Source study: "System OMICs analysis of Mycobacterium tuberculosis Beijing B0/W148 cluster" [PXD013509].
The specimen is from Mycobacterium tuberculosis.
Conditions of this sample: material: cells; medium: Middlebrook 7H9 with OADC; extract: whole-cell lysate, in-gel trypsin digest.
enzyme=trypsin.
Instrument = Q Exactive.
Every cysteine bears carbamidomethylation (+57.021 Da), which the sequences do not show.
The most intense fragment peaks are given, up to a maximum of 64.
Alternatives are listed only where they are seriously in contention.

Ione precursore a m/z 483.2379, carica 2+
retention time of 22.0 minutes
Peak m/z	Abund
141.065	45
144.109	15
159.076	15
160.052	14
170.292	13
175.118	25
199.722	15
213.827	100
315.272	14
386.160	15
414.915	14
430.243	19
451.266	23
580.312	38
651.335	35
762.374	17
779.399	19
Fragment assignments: 159.076 -> a2 | 175.118 -> y1 | 386.160 -> b4 | 451.266 -> y3 | 580.312 -> y4 | 651.335 -> y5 | 762.374 -> y6-NH3 | 779.399 -> y6
Ranked matches:
- ADQAEYLR: 99%
Modified residues: none
Molecular formula: C41H64N12O15
Monoisotopic mass: 964.4614 Da
Error: -0.2 ppm
Matched intensity: 43%
Bond coverage: 5 of 7
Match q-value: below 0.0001
Taxon: Mycobacterium tuberculosis
Measured neutral mass: 964.461 Da